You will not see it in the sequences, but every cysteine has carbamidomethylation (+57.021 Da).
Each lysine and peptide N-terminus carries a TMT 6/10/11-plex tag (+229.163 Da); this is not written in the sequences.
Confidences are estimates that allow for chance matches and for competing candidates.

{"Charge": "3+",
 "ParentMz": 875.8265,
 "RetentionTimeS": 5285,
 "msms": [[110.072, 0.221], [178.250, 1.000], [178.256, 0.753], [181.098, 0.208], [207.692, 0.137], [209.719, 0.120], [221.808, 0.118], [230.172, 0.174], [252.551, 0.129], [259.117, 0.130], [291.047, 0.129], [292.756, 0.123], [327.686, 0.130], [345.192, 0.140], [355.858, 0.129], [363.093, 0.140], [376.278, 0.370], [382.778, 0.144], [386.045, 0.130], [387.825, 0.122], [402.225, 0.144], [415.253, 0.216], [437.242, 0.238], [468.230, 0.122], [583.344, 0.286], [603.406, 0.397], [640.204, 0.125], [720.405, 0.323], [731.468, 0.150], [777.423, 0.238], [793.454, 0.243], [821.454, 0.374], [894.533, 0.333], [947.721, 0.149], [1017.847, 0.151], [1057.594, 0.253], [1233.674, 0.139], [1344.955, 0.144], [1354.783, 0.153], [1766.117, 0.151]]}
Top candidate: ANPAHTPPLEPTLYYQGAVK
Estimated probability: 90%
Elemental formula: C116[13C]8H191N27[15N]2O33
Error: +7.9 ppm
Backbone bonds with an ion: 9 of 19
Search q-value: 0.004
Protein: Rqc2 homolog RqcH (rqcH, B8FSE3)
Species: Desulfitobacterium hafniense
Precursor neutral mass: 2624.458 Da
Residues whose order the peaks leave open: A1-N2, P3-A4, P7-L13, G17-V19
Assignments:
y_4 603.406
b_6 821.454
y_1 376.278
y_6 894.533
b_5 720.405
b_4 583.344
y_7 1057.594
a_6 793.454
int PPLE 437.242
imm(H) 110.072
b_2 415.253
tag ion 230.172
y_5 731.468
b_6-H2O²⁺ 402.225

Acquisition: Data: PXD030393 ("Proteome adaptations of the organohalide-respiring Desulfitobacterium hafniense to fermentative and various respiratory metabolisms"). The sample is from Desulfitobacterium hafniense DCB-2. Conditions of this sample: strain: DCB-2; material: cells; extract: OFF-Gel peptide fraction; fraction: 09. Protease for the digest: trypsin. Precursors were fragmented using HCD; instrument: Orbitrap Fusion Lumos.